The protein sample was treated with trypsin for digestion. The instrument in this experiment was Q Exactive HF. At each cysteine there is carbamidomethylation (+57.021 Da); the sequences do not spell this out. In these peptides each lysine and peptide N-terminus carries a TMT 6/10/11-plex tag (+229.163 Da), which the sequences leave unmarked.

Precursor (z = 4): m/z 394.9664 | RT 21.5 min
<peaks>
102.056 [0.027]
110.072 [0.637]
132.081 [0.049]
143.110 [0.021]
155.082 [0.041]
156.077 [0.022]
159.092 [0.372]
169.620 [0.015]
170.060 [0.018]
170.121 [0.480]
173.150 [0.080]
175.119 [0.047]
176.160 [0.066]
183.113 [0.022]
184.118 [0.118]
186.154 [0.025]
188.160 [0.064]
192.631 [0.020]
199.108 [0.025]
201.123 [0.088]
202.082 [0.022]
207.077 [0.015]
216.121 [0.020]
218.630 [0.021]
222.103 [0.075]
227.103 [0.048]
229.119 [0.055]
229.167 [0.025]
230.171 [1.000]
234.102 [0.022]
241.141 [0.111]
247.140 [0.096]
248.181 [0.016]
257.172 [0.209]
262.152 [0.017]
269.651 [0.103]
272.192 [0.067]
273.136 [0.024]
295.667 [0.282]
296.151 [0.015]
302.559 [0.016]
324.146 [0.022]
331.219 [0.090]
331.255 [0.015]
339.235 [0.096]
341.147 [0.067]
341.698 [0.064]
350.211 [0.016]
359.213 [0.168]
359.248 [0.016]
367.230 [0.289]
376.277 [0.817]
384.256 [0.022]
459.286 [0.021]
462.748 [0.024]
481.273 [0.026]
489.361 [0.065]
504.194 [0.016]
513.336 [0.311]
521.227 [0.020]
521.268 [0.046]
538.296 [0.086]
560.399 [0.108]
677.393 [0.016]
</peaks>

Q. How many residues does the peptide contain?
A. The peptide has 9 residues.

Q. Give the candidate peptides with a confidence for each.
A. HNGPENWHK (near certain)

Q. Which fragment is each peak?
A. y1 376.277; y2 513.336; y2 2+ 257.172; y3 2+ 350.211; b1 367.230; b1 2+ 184.118; b2 481.273; b2 2+ 241.141; b3 538.296; b3 2+ 269.651; y1-NH3 359.248; y3-NH3 2+ 341.698; y5-H2O 2+ 462.748; b3-NH3 521.268; a1 339.235; internal GP 155.082; internal PE-CO 199.108; internal PE 227.103; internal WH-CO 296.151; internal WH 324.146; internal PEN 341.147; imm E 102.056; imm H 110.072; imm W 159.092; cleaved tag 230.171

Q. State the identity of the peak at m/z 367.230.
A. The ion observed at m/z 367.230 is b1. It represents the first residue (H), charge 1+.